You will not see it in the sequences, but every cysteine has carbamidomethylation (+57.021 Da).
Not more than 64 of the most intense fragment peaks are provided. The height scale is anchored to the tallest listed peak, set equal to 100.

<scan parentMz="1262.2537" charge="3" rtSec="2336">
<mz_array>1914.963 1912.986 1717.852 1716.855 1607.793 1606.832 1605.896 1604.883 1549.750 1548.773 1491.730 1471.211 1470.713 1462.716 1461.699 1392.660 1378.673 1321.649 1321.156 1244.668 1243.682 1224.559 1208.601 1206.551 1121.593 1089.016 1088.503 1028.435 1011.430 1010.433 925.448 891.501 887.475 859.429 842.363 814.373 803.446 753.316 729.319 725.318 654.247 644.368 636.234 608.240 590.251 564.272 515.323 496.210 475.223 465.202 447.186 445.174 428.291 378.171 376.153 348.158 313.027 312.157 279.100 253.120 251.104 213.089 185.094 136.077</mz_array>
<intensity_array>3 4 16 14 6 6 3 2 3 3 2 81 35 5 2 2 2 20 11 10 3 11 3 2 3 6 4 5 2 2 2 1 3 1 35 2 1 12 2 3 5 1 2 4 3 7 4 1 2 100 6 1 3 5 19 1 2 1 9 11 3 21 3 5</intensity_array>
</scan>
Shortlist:
- EALSAESRSPDPSGSSAGGQPVPAGPGESPHGWESPALK via the M+1 peak 75%
- EALSAESRSPDPSGSSAGGQ[Deamidated]PVPAGPGESPHGWESPALK 15%
Either deamidation, or the instrument picked a heavier isotope.
Source protein: Astacin-like metalloendopeptidase (ASTL, Q6HA08)
Measured neutral mass: 3783.739 Da (M+1 peak)
Assignments (first sequence): y31²⁺ isotope = 1471.211, y31²⁺ = 1470.713, y28²⁺ isotope = 1321.649, y17 isotope = 1717.852, y17 = 1716.855, y28²⁺ = 1321.156, y19 = 1912.986, y5 = 515.323, y4 = 428.291, y15 = 1548.773, y11 = 1208.601, y10 = 1121.593, y8 = 887.475, y31-H2O²⁺ = 1461.699, y29²⁺ = 1378.673, y14 = 1491.730, y6 = 644.368

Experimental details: Organism: Homo sapiens. Note that fragmentation was by HCD.